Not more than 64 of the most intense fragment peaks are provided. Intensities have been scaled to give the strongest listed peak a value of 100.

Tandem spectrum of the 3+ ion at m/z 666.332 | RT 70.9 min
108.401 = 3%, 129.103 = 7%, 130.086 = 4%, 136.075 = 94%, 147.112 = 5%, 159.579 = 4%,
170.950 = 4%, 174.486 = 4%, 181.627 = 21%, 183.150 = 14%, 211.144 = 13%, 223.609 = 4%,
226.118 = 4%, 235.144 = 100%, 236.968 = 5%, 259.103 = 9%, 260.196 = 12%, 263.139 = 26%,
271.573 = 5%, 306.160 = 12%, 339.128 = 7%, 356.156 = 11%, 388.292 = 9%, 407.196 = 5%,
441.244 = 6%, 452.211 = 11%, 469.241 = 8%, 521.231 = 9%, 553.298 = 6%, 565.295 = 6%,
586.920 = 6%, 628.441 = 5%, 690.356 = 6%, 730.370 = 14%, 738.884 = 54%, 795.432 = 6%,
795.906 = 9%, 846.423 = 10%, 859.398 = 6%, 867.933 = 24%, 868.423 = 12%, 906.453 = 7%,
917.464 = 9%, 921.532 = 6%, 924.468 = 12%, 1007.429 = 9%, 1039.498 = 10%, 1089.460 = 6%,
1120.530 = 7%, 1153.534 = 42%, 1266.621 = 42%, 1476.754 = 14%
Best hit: YVSGNPILNDEEYDKLK
Match confidence: 99%
Alternatives: none close
Modified residues: none
Molecular formula: C89H137N21O31
Monoisotopic mass: 1995.9789 Da
Matched intensity: 77%
Bonds covered: 13 of 16
Measured neutral mass: 1995.974 Da
Termini: one end was not made by the enzyme
Residues whose order the peaks leave open: S3-G4, E12-D14
Fragment matches:
- 147.11: y1 +K
- 260.20: y2 +L
- 388.29: y3 +K
- 795.43: y6 +EYD
- 924.47: y7 +E
- 1039.50: y8 +D
- 1153.53: y9 +N
- 1266.62: y10 +L
- 690.36: y11^2 +I
- 1476.75: y12 +P
- 738.88: y12^2
- 795.91: y13^2 +N
- 867.93: y15^2 +SG
- 917.46: y16^2 +V
- 263.14: b2 +YV
- 407.20: b4 +SG
- 521.23: b5 +N
- 129.10: y1-18
- 130.09: y1-17
- 906.45: y7-18
- 730.37: y12-17^2
- 235.14: a2
- 183.15: PI-28 internal
- 211.14: PI internal
- 259.10: SGN internal
- 356.16: SGNP internal
- 553.30: PILND internal
- 136.08: immonium Y

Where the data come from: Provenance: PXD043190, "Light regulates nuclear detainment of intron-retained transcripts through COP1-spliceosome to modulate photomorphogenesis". The sample originates from Arabidopsis thaliana. Recorded for this sample: genotype: DCS2 overexpression (YFP tag); treatment: immunoprecipitation bait DCS2 (YFP tag). Protease: trypsin. Measured on Orbitrap Fusion (HCD).